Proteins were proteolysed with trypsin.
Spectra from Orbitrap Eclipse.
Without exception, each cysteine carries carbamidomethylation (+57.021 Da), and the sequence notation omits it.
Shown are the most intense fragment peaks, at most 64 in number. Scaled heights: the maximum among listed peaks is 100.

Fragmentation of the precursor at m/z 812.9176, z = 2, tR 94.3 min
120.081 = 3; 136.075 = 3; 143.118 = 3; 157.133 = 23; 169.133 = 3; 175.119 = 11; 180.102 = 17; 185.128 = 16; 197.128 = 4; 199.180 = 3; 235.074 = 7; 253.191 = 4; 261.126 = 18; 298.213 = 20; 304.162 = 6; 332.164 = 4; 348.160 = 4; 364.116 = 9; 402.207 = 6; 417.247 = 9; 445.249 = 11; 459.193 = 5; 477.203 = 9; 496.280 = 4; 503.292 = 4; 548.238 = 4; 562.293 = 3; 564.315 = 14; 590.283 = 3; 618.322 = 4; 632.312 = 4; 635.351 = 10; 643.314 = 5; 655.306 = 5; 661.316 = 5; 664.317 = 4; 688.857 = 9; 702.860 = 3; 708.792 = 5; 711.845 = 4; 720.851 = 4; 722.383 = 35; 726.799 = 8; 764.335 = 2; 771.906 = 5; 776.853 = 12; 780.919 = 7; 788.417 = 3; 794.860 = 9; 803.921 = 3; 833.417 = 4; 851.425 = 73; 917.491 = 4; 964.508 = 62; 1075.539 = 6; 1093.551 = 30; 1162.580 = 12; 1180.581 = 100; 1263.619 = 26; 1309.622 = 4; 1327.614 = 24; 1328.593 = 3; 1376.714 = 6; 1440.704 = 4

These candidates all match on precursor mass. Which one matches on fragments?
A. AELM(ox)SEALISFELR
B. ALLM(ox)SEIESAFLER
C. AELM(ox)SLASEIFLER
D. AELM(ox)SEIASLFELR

B, sequence ALLM(ox)SEIESAFLER. Count the b and y ions that match: 4 for A, 18 for B, 7 for C and 4 for D.

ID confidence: secure
Fragment ions: 175.119 y1; 304.162 y2; 417.247 y3; 564.315 y4; 635.351 y5; 722.383 y6; 851.425 y7; 964.508 y8; 1093.551 y9; 1180.581 y10; 1327.614 y11; 664.317 y11++; 1440.704 y12; 720.851 y12++; 185.128 b2; 298.213 b3; 445.249 b4; 661.316 b6; 618.322 y5-NH3; 833.417 y7-H2O; 1075.539 y9-H2O; 1162.580 y10-H2O; 1263.619 y11-CH4SO; 1309.622 y11-H2O; 632.312 y11-CH4SO++; 655.306 y11-H2O++; 1376.714 y12-CH4SO; 688.857 y12-CH4SO++; 711.845 y12-H2O++; 643.314 b6-H2O; 157.133 a2; 780.919 p-CH4SO++; 803.921 p-H2O++; 235.074 internal M(ox)S; 261.126 internal LM(ox); 348.160 internal LM(ox)S; 364.116 internal M(ox)SE; 477.203 internal LM(ox)SE; 120.081 imm. F